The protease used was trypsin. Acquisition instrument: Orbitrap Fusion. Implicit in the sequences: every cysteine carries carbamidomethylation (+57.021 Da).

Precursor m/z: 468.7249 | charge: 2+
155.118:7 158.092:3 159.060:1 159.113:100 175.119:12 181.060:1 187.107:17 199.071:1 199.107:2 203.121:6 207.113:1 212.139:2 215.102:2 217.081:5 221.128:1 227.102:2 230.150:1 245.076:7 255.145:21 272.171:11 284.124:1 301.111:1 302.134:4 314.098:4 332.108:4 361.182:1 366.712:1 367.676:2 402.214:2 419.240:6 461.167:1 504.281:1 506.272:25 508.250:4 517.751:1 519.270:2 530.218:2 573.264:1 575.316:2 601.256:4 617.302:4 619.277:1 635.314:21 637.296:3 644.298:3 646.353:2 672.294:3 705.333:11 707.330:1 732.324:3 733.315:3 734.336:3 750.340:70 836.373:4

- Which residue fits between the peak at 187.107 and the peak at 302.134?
  Observed 115.027, residue mass 115.027, matched to aspartate (D).

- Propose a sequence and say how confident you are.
  SVDESFPR (near certain, 99%)

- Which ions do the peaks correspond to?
  158.092 -> y1-NH3, 159.113 -> a2, 175.119 -> y1, 187.107 -> b2, 199.071 -> internal-ES-H2O, 215.102 -> internal-VD, 217.081 -> internal-ES, 245.076 -> internal-DE, 255.145 -> y2-NH3, 272.171 -> y2, 284.124 -> b3-H2O, 302.134 -> b3, 314.098 -> internal-DES-H2O, 332.108 -> internal-DES, 402.214 -> y3-NH3, 419.240 -> y3, 506.272 -> y4, 617.302 -> y5-H2O, 635.314 -> y5, 732.324 -> y6-H2O, 733.315 -> y6-NH3, 750.340 -> y6